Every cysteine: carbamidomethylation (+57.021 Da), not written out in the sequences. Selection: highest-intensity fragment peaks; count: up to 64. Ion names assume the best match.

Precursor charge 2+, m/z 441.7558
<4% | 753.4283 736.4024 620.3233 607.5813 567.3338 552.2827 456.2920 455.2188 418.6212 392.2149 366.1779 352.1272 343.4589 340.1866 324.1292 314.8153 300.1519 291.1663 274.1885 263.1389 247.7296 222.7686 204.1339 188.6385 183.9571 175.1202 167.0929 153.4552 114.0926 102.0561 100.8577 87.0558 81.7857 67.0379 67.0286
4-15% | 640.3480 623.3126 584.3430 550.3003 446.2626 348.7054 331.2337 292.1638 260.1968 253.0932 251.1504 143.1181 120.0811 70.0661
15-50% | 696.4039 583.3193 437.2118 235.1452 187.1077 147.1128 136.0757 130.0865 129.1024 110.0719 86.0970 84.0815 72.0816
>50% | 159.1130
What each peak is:
m/z 147.1128: y1
m/z 260.1968: y2
m/z 331.2337: y3
m/z 446.2626: y4
m/z 583.3193: y5
m/z 292.1638: y5^2
m/z 696.4039: y6
m/z 348.7054: y6^2
m/z 187.1077: b2
m/z 552.2827: b5
m/z 623.3126: b6
m/z 736.4024: b7
m/z 129.1024: y1-18
m/z 130.0865: y1-17
m/z 159.1130: a2
m/z 251.1504: int(LH)
m/z 253.0932: int(HD)
m/z 324.1292: int(HDA)
m/z 366.1779: int(LHD)
m/z 437.2118: int(LHDA)
m/z 72.0816: immonium V
m/z 84.0815: immonium K-17
m/z 86.0970: immonium L/I
m/z 110.0719: immonium H
Plausible peptides:
1) SVLHDALK, probability 0.99
PTMs: none
Formula: C39H67N11O12
Theoretical neutral mass: 881.4971 Da
Mass error: -0.0 ppm
Backbone bonds with an ion: 6 of 7
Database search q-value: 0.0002
Source protein: 40S ribosomal protein S22 (BJF96_g9970, A0A2J8EPX8)
Protein's organism: Verticillium dahliae
Measured neutral mass: 881.497 Da
Specificity: one end was not made by the enzyme

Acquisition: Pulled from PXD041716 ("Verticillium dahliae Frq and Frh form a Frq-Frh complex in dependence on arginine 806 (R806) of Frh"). The sample was prepared from Verticillium dahliae JR2. Conditions of this sample: strain: JR2; material: mycelium; medium: simulated xylem medium; time: 2 days; extract: GFP pull-down eluate. Digestion was done with trypsin. Which instrument? Q Exactive HF. The peak lists were processed by MaxQuant, which moves fragments of known charge to their 1+ m/z.